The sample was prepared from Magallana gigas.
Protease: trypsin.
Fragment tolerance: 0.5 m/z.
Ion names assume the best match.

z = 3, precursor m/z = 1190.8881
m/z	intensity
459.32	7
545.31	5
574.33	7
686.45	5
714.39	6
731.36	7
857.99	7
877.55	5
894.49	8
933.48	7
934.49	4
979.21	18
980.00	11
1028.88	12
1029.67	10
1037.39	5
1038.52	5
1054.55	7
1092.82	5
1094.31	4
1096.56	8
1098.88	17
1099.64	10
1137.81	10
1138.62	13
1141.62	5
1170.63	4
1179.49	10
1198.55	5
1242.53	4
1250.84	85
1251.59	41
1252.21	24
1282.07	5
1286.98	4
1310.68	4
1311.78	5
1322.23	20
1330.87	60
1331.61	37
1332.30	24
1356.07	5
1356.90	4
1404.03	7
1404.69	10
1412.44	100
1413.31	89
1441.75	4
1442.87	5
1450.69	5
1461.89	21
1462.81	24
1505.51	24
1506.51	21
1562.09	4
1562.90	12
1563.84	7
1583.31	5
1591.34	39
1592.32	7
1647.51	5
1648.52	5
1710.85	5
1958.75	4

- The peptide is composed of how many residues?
  A total of 31 residues.

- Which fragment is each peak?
  459.32 y3 +HFR | 574.33 y4 +D | 933.48 y7 +FLV | 1096.56 y8 +Y | 1310.68 y10 +LT | 1441.75 y11 +M | 979.21 y17++ | 1028.88 y18++ +V | 1094.31 y19++ +M | 1137.81 y20++ +S | 1250.84 y22++ +PE | 1330.87 y23++ +C[Carbamidomethyl] | 1412.44 y24++ +Y | 1461.89 y25++ +V | 1505.51 y26++ +S | 1562.09 y27++ +N | 1647.51 y29++ +LG | 1098.88 y29+++ | 545.31 b5-NH3 | 731.36 b7-NH3 | 894.49 b8-NH3 | 1054.55 b9-NH3 | 934.49 y7 13C | 1442.87 y11 13C

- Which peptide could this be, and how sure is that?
  YNLGNSVYC[Carbamidomethyl]PESMVGSVNSAMLTYFLVDHFR (99%)